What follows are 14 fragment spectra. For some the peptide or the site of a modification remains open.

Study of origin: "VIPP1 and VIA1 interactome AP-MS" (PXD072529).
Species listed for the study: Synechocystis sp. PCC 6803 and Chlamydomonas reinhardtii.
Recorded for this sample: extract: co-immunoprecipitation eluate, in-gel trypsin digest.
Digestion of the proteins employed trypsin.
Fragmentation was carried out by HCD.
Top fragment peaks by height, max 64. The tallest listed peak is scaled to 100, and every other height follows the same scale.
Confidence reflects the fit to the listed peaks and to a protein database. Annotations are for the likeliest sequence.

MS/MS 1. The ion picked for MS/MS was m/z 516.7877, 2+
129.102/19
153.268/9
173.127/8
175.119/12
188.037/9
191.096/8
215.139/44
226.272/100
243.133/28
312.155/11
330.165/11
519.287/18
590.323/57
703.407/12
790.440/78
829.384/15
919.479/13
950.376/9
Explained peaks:
- 175.119: y1
- 215.139: a2
- 243.133: b2
- 312.155: b3-H2O
- 330.165: b3
- 519.287: y5
- 590.323: y6
- 703.407: y7
- 790.440: y8
- 919.479: y9
Proposed sequence: LESIASSAVR
Estimated probability: 50%
Competing matches: LESLASSAVR, 50%

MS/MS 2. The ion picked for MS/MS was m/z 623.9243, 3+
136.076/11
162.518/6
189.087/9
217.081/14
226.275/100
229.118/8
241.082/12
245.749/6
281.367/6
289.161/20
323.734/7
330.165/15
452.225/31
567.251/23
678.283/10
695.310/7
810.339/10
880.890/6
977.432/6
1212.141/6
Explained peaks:
- 136.076: imm. Y
- 189.087: a2
- 217.081: b2
- 229.118: internal VE
- 289.161: y3
- 330.165: b3
- 452.225: y4
- 567.251: y5
- 678.283: y6-NH3
- 695.310: y6
- 810.339: y7
Proposed sequence: SELVEEEEDDQDYGGR
Estimated probability: 90%

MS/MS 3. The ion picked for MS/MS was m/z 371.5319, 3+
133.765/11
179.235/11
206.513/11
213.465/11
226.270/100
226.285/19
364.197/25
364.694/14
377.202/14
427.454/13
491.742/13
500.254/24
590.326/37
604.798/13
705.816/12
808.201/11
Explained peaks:
- 364.197: y7++
- 491.742: y10-NH3++
- 500.254: y10++
- 590.326: y6
Proposed sequence: IGTNHGSLSAR
Estimated probability: 90%

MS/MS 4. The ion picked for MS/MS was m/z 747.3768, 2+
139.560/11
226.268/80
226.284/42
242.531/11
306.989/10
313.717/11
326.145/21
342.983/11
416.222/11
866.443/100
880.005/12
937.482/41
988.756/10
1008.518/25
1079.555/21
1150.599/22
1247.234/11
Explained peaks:
- 326.145: b5-H2O
- 416.222: y4
- 866.443: y8
- 937.482: y9
- 1008.518: y10
- 1079.555: y11
- 1150.599: y12
Proposed sequence: SAGGAAAAAPQPQPSGR
Estimated probability: 90%

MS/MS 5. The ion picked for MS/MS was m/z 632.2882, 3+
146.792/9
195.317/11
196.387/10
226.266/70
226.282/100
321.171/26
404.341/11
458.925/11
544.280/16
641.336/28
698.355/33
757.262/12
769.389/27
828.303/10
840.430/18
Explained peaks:
- 321.171: y7++
- 544.280: y6
- 641.336: y7
- 698.355: y8
- 769.389: y9
- 840.430: y10
Proposed sequence: GAVPDDGADEGAAAGPGPGSAR
Estimated probability: 60%

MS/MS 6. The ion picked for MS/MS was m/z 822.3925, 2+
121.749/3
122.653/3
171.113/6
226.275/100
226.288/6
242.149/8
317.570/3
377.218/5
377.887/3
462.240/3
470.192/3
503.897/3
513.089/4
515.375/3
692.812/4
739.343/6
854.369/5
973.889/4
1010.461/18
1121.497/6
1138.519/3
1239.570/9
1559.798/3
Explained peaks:
- 171.113: b2
- 242.149: b3
- 692.812: y13-H2O++
- 739.343: y7
- 854.369: y8
- 1010.461: y10
- 1121.497: y11-NH3
- 1138.519: y11
- 1239.570: y12
Proposed sequence: VAAYTQGVDTSSTDTK
Estimated probability: 90%

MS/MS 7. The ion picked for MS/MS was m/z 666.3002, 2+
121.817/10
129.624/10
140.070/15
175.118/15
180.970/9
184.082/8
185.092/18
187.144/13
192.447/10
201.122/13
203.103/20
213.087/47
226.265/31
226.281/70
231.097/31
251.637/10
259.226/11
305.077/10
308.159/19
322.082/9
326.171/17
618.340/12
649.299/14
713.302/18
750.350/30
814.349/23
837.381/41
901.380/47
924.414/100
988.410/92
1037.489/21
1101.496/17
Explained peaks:
- 175.118: y1
- 201.122: internal IS
- 203.103: a2
- 213.087: b2-H2O
- 231.097: b2
- 326.171: b3-H2O
- 649.299: y5-CH4SO
- 713.302: y5
- 750.350: y6-CH4SO
- 814.349: y6
- 837.381: y7-CH4SO
- 901.380: y7
- 924.414: y8-CH4SO
- 988.410: y8
- 1101.496: y9
Proposed sequence: ETISSTNM(+15.99)NYR
Estimated probability: 99%

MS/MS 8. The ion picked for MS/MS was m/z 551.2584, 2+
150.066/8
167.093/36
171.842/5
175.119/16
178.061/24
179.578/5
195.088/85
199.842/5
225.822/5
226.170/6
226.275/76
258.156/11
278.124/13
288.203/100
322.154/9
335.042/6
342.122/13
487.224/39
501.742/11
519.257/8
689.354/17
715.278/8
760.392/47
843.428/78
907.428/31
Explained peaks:
- 167.093: a2
- 175.119: y1
- 195.088: b2
- 278.124: b3-CH4SO
- 288.203: y2
- 342.122: b3
- 519.257: prec-CH4SO++
- 689.354: y6
- 760.392: y7
- 843.428: y8-CH4SO
- 907.428: y8
Proposed sequence: GHM(+15.99)AANTDIR
Estimated probability: 99%

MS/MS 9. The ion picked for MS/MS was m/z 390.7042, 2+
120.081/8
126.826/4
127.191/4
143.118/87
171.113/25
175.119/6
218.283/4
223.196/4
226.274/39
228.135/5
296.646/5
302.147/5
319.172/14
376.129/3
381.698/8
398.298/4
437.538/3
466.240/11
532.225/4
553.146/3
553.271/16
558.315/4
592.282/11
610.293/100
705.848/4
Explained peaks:
- 120.081: imm. F
- 143.118: a2
- 171.113: b2
- 175.119: y1
- 228.135: b3
- 296.646: y6-H2O++
- 302.147: y3-NH3
- 319.172: y3
- 381.698: prec-H2O++
- 466.240: y4
- 553.271: y5
- 592.282: y6-H2O
- 610.293: y6
Proposed sequence: GLGSFGSR
Estimated probability: 99%

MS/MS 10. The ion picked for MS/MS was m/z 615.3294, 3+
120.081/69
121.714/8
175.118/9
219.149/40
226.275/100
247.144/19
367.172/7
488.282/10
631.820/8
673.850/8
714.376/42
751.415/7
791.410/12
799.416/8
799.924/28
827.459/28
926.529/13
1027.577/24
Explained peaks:
- 120.081: imm. F
- 175.118: y1
- 219.149: a2
- 247.144: b2
- 488.282: y4
- 714.376: y6
- 799.416: y14++
- 827.459: y7
- 926.529: y8
- 1027.577: y9
Proposed sequence: VFAFTNHTVLPEALER
Estimated probability: 90%

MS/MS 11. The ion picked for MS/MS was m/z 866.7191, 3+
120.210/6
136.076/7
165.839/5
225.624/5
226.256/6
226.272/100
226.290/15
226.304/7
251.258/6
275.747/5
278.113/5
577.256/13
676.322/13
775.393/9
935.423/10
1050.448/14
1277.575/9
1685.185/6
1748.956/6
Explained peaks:
- 136.076: imm. Y
- 278.113: b2
- 577.256: y5
- 676.322: y6
- 775.393: y7
- 935.423: y8
- 1050.448: y9
- 1277.575: y11
Proposed sequence: YNSC(+57.02)PSELEQLNLDC(+57.02)VVTGEDR
Estimated probability: 90%

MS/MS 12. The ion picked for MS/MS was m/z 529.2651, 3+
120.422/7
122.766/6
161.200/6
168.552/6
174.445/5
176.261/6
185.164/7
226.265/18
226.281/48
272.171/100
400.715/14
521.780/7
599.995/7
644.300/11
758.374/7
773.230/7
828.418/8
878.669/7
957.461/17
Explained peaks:
- 272.171: y2
- 644.300: b5
- 758.374: y6
- 828.418: b7
- 957.461: b8
Proposed sequence: DRKEDLAEIEDPR
Estimated probability: 90%

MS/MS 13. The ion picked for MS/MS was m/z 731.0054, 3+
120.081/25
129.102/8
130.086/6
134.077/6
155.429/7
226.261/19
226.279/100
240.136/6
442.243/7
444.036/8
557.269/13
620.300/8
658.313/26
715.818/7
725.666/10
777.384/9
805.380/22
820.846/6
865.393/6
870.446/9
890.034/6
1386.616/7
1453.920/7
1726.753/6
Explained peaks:
- 120.081: imm. F
- 129.102: y1-H2O
- 130.086: y1-NH3
- 442.243: b4
- 557.269: b5
- 620.300: y5
- 658.313: b6
- 777.384: a7
- 805.380: b7
- 865.393: b15++
- 870.446: y7
- 1386.616: y11
Proposed sequence: RADVDTFPC(+57.02)C(+57.02)VHLASWEK
Estimated probability: 90%

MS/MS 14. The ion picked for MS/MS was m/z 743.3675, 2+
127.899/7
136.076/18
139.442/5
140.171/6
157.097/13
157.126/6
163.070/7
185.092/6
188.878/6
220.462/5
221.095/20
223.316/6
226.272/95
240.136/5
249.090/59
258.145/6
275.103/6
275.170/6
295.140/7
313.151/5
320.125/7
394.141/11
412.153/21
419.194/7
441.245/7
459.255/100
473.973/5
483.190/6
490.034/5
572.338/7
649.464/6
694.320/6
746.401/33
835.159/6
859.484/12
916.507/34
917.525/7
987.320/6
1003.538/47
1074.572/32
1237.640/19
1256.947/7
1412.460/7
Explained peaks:
- 136.076: imm. Y
- 185.092: b2-CH4SO
- 221.095: a2
- 249.090: b2
- 258.145: y2-NH3
- 275.170: y2
- 295.140: internal PSQ-H2O
- 313.151: internal PSQ
- 394.141: b3-H2O
- 412.153: b3
- 419.194: b4-CH4SO
- 441.245: y4-H2O
- 459.255: y4
- 483.190: b4
- 572.338: y5
- 746.401: y7
- 859.484: y8
- 916.507: y9
- 1003.538: y10
- 1074.572: y11
- 1237.640: y12
Proposed sequence: M(+15.99)TYASGLSSLPSQK
Estimated probability: 99%